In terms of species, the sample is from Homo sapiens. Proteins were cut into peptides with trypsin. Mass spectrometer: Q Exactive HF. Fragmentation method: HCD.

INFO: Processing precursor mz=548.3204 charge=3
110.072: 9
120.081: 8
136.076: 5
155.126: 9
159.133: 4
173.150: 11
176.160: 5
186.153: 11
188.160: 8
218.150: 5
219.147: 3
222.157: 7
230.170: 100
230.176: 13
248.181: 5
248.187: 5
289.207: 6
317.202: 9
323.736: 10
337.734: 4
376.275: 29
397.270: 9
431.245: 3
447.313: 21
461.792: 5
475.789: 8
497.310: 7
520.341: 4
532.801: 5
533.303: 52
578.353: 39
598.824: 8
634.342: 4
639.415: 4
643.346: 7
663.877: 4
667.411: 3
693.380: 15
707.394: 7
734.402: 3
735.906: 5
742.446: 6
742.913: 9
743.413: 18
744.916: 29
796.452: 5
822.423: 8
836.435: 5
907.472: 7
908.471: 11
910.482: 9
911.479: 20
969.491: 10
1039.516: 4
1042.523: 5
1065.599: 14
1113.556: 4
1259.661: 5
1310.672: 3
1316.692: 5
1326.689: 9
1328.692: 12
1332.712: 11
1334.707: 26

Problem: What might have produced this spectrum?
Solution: (+229.16)-SK(+229.16)FEDMAK(+229.16)
ID confidence: 98%

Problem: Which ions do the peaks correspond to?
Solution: 376.275 (y_1); 447.313 (y_2); 578.353 (y_3); 693.380 (y_4); 822.423 (y_5); 969.491 (y_6); 663.877 (y_7^2); 317.202 (b_1); 337.734 (b_2^2); 475.789 (b_4^2); 1065.599 (b_5); 533.303 (b_5^2); 598.824 (b_6^2); 634.342 (b_7^2); 289.207 (a_1); 120.081 (immonium F); 230.170 (whole tag)

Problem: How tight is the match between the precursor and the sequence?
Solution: Taking 548.3196 as the calculated m/z, the error equals +1.5 ppm.

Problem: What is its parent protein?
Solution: High mobility group protein B2 (HMGB2, P26583), residues 58 to 65.

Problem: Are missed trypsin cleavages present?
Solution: It contains 1, located after K2.

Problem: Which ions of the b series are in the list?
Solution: b1, b2, b4, b5, b6 and b7.